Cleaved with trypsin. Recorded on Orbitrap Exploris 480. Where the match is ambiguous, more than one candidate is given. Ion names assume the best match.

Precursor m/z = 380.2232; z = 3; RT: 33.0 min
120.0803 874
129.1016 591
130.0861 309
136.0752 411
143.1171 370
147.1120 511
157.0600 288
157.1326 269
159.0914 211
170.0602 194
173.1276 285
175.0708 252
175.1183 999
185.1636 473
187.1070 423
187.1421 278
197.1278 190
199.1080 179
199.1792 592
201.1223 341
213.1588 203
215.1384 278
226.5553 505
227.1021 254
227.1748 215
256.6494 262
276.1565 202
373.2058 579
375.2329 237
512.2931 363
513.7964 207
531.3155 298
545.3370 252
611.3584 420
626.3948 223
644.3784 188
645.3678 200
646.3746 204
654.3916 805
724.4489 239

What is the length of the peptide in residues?
10 amino acid residues.

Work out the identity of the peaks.
y1 +R 175.1183, y3 +TV 375.2329, y4 +H 512.2931, y4^2 256.6494, y5 +V 611.3584, y6 +I 724.4489, a2 175.0708

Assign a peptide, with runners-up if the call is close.
SDVLIVHTVR (confidence 99%)

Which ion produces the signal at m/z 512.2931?
m/z 512.2931: y4, the last 4 residues (HTVR), charge 1+.

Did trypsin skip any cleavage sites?
No missed sites.